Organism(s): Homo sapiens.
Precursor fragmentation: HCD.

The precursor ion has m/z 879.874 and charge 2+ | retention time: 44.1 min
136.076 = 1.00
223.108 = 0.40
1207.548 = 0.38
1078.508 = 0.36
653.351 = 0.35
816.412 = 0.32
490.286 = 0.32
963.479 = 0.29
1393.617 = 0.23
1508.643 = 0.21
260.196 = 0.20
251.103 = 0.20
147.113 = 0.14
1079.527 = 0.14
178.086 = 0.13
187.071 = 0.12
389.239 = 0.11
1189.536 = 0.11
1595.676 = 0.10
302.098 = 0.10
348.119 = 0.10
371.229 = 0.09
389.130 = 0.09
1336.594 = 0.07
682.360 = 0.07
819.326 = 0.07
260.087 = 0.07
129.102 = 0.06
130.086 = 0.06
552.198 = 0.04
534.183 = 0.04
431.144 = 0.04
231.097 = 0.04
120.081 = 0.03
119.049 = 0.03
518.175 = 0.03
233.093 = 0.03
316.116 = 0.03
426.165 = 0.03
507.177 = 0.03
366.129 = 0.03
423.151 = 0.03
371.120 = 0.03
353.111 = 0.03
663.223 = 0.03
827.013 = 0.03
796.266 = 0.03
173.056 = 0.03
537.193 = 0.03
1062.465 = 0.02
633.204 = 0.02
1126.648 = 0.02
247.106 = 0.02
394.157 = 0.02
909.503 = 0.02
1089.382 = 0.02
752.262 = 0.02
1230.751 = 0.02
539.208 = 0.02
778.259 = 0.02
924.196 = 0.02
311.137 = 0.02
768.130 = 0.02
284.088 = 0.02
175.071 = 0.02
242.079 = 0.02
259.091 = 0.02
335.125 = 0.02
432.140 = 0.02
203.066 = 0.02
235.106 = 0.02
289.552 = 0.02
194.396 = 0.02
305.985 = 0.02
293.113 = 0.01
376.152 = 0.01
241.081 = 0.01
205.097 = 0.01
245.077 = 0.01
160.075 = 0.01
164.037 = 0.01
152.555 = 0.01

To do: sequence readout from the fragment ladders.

The precursor m/z of 879.874 at charge 2+ translates to a neutral mass of 1757.733 Da.

y ions read from the C-terminal end; the starting point is water plus a proton (19.018):
y1 147.113: +128.095 = K
y2 260.196: +113.083 = L/I
y3 389.239: +129.043 = E
y4 490.286: +101.047 = T
y5 653.351: +163.065 = Y
y6 816.412: +163.061 = Y
y7 963.479: +147.067 = F
y8 1078.508: +115.029 = D
y9 1207.548: +129.040 = E
y10 1336.594: +129.046 = E
y11 1393.617: +57.023 = G
y12 1508.643: +115.026 = D
y13 1595.676: +87.033 = S
Delta (MH+ - last y): 163.06 = Y

The b-ion series, read from the N-terminus, with a start of 1.007 (one proton):
b2 251.103: +250.096 = a gap that may be S + Y (this step gives no order)
b3 366.129: +115.026 = D
b4 423.151: +57.022 = G
b5 552.198: +129.047 = E
b7 796.266: +244.068 = a gap that may be D + E (this step gives no order)

Sequence matched: YSDGEEDFYYTEIK (theoretical mass 1757.731 Da). The steps do not tell L from I, so the letters chosen there are not shown by the ladders.

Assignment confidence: very high, 99%
Assignments:
  136.076 imm Y
  223.108 a2
  1207.548 y9
  1078.508 y8
  653.351 y5
  816.412 y6
  490.286 y4
  963.479 y7
  1393.617 y11
  1508.643 y12
  260.196 y2
  251.103 b2
  147.113 y1
  187.071 internal GE
  389.239 y3
  1189.536 y9-H2O
  1595.676 y13
  302.098 internal DGE
  348.119 b3-H2O
  371.229 y3-H2O
  389.130 internal SDGE
  1336.594 y10
  260.087 internal SDG
  129.102 y1-H2O
  130.086 y1-NH3
  552.198 b5
  534.183 b5-H2O
  431.144 internal DGEE
  231.097 internal TE
  120.081 imm F
  233.093 b2-H2O
  316.116 internal GEE
  426.165 internal DFY
  366.129 b3
  423.151 b4
  663.223 b6-H2O
  796.266 b7
  173.056 internal DG
  778.259 b7-H2O
  311.137 internal FY
  284.088 internal DGE-H2O
  175.071 internal SD-CO
  242.079 internal SDG-H2O
  259.091 internal EE
  203.066 internal SD
  241.081 internal EE-H2O
  245.077 internal ED